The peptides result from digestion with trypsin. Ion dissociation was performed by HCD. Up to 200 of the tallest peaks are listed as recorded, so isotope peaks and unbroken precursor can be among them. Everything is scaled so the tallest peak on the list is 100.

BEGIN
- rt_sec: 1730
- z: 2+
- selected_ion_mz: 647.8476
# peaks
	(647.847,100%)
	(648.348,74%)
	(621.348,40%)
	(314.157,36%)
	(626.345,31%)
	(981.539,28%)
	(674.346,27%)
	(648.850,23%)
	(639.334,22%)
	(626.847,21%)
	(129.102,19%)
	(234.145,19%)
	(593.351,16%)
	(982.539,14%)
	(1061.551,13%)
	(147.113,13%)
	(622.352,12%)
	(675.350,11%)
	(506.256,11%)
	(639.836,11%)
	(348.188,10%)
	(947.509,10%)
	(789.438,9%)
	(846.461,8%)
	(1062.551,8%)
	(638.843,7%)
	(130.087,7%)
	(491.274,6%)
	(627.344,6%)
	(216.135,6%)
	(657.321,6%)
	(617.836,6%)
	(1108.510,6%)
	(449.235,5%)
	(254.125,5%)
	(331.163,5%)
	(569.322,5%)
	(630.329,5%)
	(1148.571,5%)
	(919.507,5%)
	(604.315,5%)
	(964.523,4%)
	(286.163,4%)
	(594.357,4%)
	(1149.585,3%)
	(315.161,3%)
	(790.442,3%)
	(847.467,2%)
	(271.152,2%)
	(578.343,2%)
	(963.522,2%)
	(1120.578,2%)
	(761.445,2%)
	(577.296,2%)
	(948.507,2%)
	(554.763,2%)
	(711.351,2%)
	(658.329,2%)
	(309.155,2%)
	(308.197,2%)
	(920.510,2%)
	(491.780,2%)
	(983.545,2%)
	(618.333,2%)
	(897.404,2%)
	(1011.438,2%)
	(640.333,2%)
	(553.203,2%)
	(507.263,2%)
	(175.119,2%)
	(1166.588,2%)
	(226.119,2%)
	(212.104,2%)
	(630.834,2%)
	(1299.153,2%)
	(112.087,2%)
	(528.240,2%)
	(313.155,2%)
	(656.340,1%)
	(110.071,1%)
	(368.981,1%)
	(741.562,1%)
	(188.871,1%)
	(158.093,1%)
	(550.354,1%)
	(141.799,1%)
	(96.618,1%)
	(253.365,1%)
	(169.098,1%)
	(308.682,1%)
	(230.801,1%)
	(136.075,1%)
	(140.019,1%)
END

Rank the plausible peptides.
(carb)-NRPPLPAGTNSK - 0.99

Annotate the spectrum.
147.113 = y1, 234.145 = y2, 348.188 = y3, 449.235 = y4, 506.256 = y5, 577.296 = y6, 674.346 = y7, 981.539 = y10, 491.274 = y10 2+, 569.322 = y11 2+, 314.157 = b2, 621.348 = b5, 789.438 = b7, 846.461 = b8, 947.509 = b9, 1061.551 = b10, 1148.571 = b11, 129.102 = y1-H2O, 130.087 = y1-NH3, 216.135 = y2-H2O, 331.163 = y3-NH3, 656.340 = y7-H2O, 657.321 = y7-NH3, 963.522 = y10-H2O, 604.315 = b5-NH3, 286.163 = a2, 593.351 = a5, 761.445 = a7, 919.507 = a9, 638.843 = precursor-H2O 2+, 639.334 = precursor-NH3 2+, 647.847 = precursor 2+, 169.098 = int PA, 226.119 = int PAG, 308.197 = int PPL, 528.240 = int PAGTNS, 112.087 = immonium R-NH3, 315.161 = b2 13C, 491.780 = y10 2+ 13C, 507.263 = y5 13C, 594.357 = a5 13C, 622.352 = b5 13C, 639.836 = precursor-NH3 2+ 13C, 640.333 = precursor-NH3 2+ 13C2, 648.348 = precursor 2+ 13C, 648.850 = precursor 2+ 13C2, 658.329 = y7-NH3 13C, 675.350 = y7 13C, 790.442 = b7 13C, 847.467 = b8 13C, 920.510 = a9 13C, 948.507 = b9 13C, 982.539 = y10 13C, 983.545 = y10 13C2, 1062.551 = b10 13C

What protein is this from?
Lamina-associated polypeptide 2, isoform alpha (TMPO, P42166), residues 49 to 60.

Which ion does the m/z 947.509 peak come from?
m/z 947.509 is identified as b9, representing the first 9 residues (NRPPLPAGT), charge 1+.

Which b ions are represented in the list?
b2, b5, b7, b8, b9, b10 and b11.